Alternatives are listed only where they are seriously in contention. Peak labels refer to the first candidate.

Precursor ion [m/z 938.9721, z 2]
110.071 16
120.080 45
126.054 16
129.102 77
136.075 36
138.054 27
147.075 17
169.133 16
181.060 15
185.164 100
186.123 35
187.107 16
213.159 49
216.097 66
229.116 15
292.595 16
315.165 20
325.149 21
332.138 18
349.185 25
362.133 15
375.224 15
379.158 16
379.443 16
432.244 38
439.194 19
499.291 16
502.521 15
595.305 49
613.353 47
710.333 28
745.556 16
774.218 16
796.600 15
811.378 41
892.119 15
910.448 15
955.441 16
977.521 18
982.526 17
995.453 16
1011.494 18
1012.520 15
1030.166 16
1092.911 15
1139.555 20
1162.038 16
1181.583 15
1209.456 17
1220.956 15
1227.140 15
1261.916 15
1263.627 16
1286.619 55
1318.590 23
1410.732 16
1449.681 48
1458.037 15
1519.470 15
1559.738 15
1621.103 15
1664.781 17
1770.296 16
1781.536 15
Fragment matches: 120.080 = Imm-F; 136.075 = Imm-Y; 185.164 = a2; 213.159 = b2; 229.116 = y2-H2O; 315.165 = internal-VSQ; 349.185 = internal-YGK; 375.224 = y3; 379.158 = internal-SQY; 432.244 = y4; 439.194 = internal-QYF; 595.305 = y5; 710.333 = y6; 811.378 = y7; 910.448 = y8; 1011.494 = y9; 1139.555 = y10; 1286.619 = y11; 1449.681 = y12; 1559.738 = y13-H2O; 1664.781 = y14
Candidate peptides:
* LVSQYFQTVTDYGKDL	99%
Mass error: +2.2 ppm
Intensity explained: 44%
Taxon: Homo sapiens
Observed mass: 1875.930 Da
Order not fixed by the main ion series: L1-V2, S3-Q4, K14-L16

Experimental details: Source species: Homo sapiens. HLA class I (W6/32) and class II (Tü39, L243) peptide complexes immunoaffinity purified from tissue; peptides analysed by reversed-phase nanoLC-MS/MS on LTQ Orbitrap, five technical replicates per sample; Proteome Discoverer search, unspecific cleavage, 5% FDR. The sample: material: tumor tissue; clinical group: clear cell renal cell carcinoma; extract: HLA class II peptides (Tü39 and L243 immunoprecipitation). The samples were not digested with a protease. The fragmentation method was HCD, and the measurements were made on LTQ Orbitrap.